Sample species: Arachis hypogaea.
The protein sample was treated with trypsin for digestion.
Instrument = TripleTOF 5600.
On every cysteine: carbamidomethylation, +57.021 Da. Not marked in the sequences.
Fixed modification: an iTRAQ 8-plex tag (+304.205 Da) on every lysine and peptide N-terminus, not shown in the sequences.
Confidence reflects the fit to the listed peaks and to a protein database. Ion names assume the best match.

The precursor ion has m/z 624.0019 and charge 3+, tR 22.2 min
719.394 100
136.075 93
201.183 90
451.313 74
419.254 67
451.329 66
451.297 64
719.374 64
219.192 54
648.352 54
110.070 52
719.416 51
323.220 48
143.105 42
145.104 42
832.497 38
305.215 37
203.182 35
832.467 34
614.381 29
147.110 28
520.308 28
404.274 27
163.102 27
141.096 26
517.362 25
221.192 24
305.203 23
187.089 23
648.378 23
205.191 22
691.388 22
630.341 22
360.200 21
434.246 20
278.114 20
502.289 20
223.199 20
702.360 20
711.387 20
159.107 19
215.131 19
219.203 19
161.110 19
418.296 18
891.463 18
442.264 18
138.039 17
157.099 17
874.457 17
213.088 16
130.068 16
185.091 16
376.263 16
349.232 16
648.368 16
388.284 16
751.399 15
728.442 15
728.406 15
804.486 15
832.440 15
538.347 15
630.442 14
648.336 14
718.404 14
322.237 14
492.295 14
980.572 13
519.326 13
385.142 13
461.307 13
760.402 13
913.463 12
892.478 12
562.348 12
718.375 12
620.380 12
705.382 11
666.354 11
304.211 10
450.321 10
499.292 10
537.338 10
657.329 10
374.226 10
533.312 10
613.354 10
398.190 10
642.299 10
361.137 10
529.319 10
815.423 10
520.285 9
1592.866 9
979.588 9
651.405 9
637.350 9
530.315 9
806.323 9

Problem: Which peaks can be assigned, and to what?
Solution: 451.313 y1 +K, 614.381 y2 +Y, 419.254 b1 +N, 520.308 b2 +T, 648.368 b3 +Q, 719.394 b4 +A, 832.497 b5 +L, 711.387 y3-NH3, 874.457 y4-NH3, 502.289 b2-H2O, 630.341 b3-H2O, 702.360 b4-NH3, 804.486 a5, 136.075 imm(Y), 305.215 cleaved tag

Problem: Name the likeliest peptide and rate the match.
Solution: NTQALFYNYK
How sure: 99%
Close rivals: none

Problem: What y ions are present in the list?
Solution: y1 and y2.